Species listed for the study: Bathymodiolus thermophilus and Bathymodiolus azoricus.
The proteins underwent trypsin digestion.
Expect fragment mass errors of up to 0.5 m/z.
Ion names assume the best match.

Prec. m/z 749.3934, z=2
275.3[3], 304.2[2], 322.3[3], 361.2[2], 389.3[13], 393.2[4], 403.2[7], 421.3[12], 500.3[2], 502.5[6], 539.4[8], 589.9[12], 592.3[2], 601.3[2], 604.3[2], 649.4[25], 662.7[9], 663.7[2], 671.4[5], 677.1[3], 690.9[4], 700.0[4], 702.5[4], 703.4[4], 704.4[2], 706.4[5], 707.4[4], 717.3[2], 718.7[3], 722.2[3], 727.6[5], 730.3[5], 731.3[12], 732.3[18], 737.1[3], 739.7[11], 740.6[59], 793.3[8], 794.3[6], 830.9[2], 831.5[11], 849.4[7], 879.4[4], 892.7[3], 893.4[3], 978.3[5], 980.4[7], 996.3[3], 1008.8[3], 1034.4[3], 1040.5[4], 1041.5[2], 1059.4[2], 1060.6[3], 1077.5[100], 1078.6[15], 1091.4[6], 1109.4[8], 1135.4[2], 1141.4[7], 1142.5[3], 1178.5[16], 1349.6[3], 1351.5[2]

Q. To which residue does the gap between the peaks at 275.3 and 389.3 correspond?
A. The two peaks differ by 114.0; this matches asparagine (N), residue mass 114.0.

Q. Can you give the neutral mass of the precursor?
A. Computed: 1496.772 Da. Method: (m/z − 1.00728) × 2.

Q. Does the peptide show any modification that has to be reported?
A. No, none.

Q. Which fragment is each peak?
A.
275.3  y2
389.3  y3
393.2  a4
403.2  b4-H2O
421.3  b4
500.3  b5-H2O
502.5  y4
539.4  y9++
589.9  y10++
601.3  b6-H2O
649.4  y5
671.4  y11++
700.0  y12++
731.3  y6-NH3
732.3  b7-H2O
740.6  prec-H2O++
831.5  b8-H2O
849.4  b8
879.4  y7
980.4  y8
996.3  b9
1059.4  y9-H2O
1077.5  y9
1078.6  y9 isotope
1091.4  b10-H2O
1109.4  b10
1178.5  y10

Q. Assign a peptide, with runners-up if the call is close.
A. VGYTPTMVFLNQK, firm